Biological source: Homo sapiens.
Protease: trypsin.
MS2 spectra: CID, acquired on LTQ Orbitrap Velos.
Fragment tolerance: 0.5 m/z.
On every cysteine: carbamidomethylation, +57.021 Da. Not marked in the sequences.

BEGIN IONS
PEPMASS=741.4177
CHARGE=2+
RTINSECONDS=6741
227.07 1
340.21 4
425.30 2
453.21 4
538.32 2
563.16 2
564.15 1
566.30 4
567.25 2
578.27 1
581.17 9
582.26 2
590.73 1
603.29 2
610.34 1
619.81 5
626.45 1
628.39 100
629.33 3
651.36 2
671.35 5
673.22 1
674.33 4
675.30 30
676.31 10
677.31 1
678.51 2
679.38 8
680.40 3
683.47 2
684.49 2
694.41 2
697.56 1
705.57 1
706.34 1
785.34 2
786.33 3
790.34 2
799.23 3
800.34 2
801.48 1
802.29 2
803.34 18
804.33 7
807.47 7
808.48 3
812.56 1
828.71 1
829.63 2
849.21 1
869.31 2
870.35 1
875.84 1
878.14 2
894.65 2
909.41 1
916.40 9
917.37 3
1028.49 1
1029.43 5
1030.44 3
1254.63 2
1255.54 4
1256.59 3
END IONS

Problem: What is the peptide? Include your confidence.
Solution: LLPELLQPYTER[Label:13C(6)15N(4)]
Conf.: 99%

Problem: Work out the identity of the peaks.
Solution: 453.21 [b4], 566.30 [b5], 567.25 [b5 13C], 628.39 [y10++], 651.36 [a6], 675.30 [y5], 676.31 [y5 13C], 679.38 [b6], 680.40 [b6 13C], 786.33 [y6-NH3], 803.34 [y6], 804.33 [y6 13C], 807.47 [b7], 808.48 [b7 13C], 916.40 [y7], 917.37 [y7 13C], 1029.43 [y8], 1030.44 [y8 13C], 1255.54 [y10], 1256.59 [y10 13C]